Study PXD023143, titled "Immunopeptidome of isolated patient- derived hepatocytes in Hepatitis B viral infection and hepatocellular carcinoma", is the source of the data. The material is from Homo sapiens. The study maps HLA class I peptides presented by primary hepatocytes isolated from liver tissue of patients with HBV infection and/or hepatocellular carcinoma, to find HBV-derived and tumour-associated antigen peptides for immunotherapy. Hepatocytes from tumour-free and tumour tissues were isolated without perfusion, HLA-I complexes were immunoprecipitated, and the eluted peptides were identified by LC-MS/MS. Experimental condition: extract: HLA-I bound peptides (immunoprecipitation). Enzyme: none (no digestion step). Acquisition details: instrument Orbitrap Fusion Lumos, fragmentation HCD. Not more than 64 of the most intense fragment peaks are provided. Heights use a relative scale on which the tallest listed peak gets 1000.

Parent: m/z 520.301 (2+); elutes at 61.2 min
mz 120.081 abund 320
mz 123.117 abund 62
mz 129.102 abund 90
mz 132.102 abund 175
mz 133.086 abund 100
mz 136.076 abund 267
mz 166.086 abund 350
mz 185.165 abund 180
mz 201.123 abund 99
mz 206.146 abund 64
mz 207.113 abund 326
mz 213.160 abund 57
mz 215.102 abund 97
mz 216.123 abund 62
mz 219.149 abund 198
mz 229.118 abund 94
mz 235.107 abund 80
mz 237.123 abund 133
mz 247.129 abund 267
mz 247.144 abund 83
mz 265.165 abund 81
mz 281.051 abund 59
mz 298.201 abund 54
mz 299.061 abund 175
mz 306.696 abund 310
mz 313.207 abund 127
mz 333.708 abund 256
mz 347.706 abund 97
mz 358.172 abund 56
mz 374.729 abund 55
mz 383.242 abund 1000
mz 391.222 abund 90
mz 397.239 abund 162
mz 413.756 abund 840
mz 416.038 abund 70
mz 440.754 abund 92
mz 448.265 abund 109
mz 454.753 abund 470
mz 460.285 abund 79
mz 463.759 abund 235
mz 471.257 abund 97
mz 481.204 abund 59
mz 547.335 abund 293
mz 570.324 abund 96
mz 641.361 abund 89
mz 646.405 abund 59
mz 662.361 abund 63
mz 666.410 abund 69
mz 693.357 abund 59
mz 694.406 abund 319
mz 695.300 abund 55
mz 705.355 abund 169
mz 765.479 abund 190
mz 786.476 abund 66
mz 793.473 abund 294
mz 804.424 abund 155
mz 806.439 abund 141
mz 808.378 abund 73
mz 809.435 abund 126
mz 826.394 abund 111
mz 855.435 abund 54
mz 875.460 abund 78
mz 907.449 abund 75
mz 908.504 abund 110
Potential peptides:
- RYKVFVDL	almost certain, 98%
Theoretical neutral mass: 1038.5862 Da
Intensity explained: 32%
Backbone bonds with an ion: 5 of 7
Neutral mass: 1038.587 Da
Residues the ladder does not order: R1-K3
Interpreted peaks: y1 +L (132.10) | y2 +D (247.13) | b3 +RYK (448.27) | b4 +V (547.34) | b5 +F (694.41) | b5++ (347.71) | b6 +V (793.47) | b6++ (397.24) | b7 +D (908.50) | b7++ (454.75) | y2-H2O (229.12) | b4-H2O++ (265.17) | a5 (666.41) | a6 (765.48) | imm. F (120.08) | imm. Y (136.08)
Likely also present: AYNDKIVAF/2 at m/z 520.77, with y1 (166.09) | b2 (235.11) | y2 (237.12) | b6 (705.36) | b7 (804.42) | y7 (806.44) | b8 (875.46)